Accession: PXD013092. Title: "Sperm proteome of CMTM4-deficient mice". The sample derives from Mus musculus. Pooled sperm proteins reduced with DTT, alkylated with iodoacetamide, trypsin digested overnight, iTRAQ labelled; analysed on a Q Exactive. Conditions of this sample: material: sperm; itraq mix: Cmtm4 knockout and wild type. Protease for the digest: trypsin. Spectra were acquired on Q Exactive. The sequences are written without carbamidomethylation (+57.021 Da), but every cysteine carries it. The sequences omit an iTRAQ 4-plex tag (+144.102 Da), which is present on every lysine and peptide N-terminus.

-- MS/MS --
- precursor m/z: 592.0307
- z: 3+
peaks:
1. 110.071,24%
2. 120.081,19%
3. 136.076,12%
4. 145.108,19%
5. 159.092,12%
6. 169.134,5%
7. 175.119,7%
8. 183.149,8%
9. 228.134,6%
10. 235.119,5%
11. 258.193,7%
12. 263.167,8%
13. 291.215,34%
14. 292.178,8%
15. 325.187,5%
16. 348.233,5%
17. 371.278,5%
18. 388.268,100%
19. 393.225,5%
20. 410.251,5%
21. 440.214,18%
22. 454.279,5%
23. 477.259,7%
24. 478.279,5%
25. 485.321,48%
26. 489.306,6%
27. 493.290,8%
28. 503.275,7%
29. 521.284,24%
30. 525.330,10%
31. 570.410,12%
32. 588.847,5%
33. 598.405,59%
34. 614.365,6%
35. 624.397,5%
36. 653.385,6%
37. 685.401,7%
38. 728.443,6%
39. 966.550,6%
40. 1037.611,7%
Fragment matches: imm H (110.071), cleaved tag (145.108), int LN (228.134), int HP (235.119), b1 (258.193), y3²⁺ (263.167), y1 (291.215), int NIP (325.187), b2 (371.278), y2 (388.268), int PIND (440.214), b3 (485.321), y3 (525.330), a4 (570.410), y9²⁺ (588.847), b4 (598.405), y4 (624.397), b11-NH3²⁺ (685.401), y7 (966.550), b8 (1037.611)
Likeliest peptide: LLNIPINDIVHPK
ID confidence: very strong
PTMs: only the fixed ones | Molecular formula: C77[13C]6H140N20[15N]2O20 | Theoretical neutral mass: 1773.0756 Da | Precursor error: -3.0 ppm | Share of listed intensity explained: 70% | Bond coverage: 10 of 12